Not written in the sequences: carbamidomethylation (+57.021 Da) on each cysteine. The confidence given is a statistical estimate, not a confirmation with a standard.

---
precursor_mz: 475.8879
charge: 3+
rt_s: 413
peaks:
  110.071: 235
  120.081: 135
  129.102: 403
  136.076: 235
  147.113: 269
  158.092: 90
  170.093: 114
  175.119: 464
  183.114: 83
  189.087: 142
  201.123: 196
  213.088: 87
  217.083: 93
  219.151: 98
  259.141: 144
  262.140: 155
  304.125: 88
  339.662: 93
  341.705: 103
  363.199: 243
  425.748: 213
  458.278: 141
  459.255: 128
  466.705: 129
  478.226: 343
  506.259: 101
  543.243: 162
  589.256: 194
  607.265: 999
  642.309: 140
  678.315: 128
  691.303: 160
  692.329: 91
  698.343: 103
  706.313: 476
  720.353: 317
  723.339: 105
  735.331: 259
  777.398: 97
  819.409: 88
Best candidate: SKDEM[Oxidation]VLEDSTR (almost certain, 98%)
Modifications: oxidation on M5
Molecular formula: C56H96N16O25S
Precursor mass error: -2.4 ppm
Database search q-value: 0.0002
Neutral mass: 1424.642 Da
Ion assignments: y5 at 607.265, b6 at 706.313, y1 at 175.119, y4 at 478.226, y6 at 720.353, y3 at 363.199, y5-H2O at 589.256, b5-CH4SO at 543.243, y2-NH3 at 259.141, internal-ST at 189.087, b6-CH4SO at 642.309, a6 at 678.315, y1-NH3 at 158.092, b5++ at 304.125, y7 at 819.409

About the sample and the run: The sample comes from Scophthalmus maximus. Sample conditions: material: liver lipid droplets; time: 48 hours post-injection; treatment: PBS injection (control). Peptides were generated by digestion with trypsin. Instrument: Q Exactive HF (fragmentation by HCD).